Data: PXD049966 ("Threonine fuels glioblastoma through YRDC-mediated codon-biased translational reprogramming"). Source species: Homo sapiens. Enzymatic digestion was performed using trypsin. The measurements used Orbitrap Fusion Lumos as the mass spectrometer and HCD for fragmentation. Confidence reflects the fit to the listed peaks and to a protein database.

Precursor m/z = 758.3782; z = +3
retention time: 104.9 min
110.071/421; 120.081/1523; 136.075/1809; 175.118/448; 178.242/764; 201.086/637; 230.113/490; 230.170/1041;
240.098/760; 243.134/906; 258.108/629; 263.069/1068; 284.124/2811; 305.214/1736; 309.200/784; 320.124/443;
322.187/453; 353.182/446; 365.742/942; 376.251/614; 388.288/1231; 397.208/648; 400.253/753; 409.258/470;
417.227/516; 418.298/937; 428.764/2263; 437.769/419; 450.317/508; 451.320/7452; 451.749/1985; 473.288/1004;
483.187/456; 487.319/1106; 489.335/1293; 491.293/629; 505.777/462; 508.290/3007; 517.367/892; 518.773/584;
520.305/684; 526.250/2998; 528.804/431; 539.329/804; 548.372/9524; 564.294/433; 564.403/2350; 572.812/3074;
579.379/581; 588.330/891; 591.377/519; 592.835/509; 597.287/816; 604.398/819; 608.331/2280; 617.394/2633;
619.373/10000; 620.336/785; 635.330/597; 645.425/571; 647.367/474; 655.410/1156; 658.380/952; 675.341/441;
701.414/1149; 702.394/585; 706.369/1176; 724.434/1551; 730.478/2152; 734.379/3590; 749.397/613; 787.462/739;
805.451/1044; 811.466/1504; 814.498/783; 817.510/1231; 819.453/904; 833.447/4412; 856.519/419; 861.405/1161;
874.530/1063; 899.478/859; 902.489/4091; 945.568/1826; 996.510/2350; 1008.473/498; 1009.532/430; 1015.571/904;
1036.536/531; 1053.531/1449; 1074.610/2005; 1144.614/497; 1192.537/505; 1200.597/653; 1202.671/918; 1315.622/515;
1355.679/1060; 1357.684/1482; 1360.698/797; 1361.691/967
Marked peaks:
451.320,y1 +K(tmtpro)
564.403,y2 +I
724.434,y3 +C(cam)
811.466,y4 +S
491.293,b1 +(tmtpro)-W
620.336,b2 +E
734.379,b3 +N
833.447,b4 +V
996.510,b5 +Y
1053.531,b6 +G
1200.597,b7 +F
1315.622,b8 +D
1009.532,y6-CH4SO
805.451,a4
320.124,GFD internal
483.187,YGFD internal
120.081,imm(F)
136.075,imm(Y)
305.214,tag ion
Peptide matches:
1. (tmtpro)-WENVYGFDM(ox)SC(cam)IK(tmtpro)	99%
Modified residues: a TMTpro tag on the N-terminus, oxidation on M9, carbamidomethylation on C11 and a TMTpro tag on K13
Mass error: -1.1 ppm
Protein: Protein arginine N-methyltransferase 1 (PRMT1, Q99873)
Position in protein: 216-228
Taxon: Homo sapiens
Observed mass: 2272.113 Da
Specificity: one end was not made by the enzyme